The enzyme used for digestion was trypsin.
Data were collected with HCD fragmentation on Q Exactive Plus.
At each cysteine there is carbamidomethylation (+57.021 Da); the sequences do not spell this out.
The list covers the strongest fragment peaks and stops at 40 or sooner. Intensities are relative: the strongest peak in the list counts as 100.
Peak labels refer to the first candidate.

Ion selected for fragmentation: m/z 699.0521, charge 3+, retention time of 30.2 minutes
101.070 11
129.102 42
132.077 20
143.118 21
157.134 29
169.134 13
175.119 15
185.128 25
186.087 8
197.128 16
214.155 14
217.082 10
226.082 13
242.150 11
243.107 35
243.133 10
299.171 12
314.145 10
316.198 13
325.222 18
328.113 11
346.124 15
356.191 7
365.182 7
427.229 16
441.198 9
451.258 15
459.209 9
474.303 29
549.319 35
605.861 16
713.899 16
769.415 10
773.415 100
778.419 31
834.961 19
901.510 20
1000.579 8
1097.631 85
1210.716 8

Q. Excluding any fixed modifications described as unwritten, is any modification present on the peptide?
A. None to report.

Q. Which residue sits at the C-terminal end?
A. Arginine, symbol R.

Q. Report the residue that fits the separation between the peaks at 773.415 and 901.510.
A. For a gap of 128.095, the match is lysine (K), with residue mass 128.095.

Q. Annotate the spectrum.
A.
| m/z | ion |
|---|---|
| 175.119 | y1 |
| 474.303 | y4 |
| 773.415 | y7 |
| 901.510 | y8 |
| 451.258 | y8++ |
| 1000.579 | y9 |
| 1097.631 | y10 |
| 549.319 | y10++ |
| 1210.716 | y11 |
| 605.861 | y11++ |
| 713.899 | y13++ |
| 778.419 | y14++ |
| 834.961 | y15++ |
| 185.128 | b2 |
| 299.171 | b3 |
| 427.229 | b4 |
| 769.415 | y14-H2O++ |
| 157.134 | a2 |
| 169.134 | int(PV-CO) |
| 186.087 | int(AN) |
| 197.128 | int(PV) |
| 214.155 | int(QI-CO) |
| 217.082 | int(ES) |
| 242.150 | int(QI) |
| 243.107 | int(NQ) |
| 243.133 | int(IE) |
| 314.145 | int(ANQ) |
| 325.222 | int(PVK) |
| 328.113 | int(ESE-H2O) |
| 346.124 | int(ESE) |
| 356.191 | int(NQI) |
| 459.209 | int(IESE) |
| 101.070 | imm(Q) |

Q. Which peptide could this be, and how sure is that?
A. LANQIESELPVKPSDSVLR (prob. 0.99)

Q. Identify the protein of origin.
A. Uncharacterized protein (A1356_04410, A0AA91DFK6, Methylomonas koyamae), residues 179 to 197 (shared; other genes: 1).

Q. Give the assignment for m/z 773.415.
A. The identity of the m/z 773.415 peak is y7: the last 7 residues (PSDSVLR), charge 1+.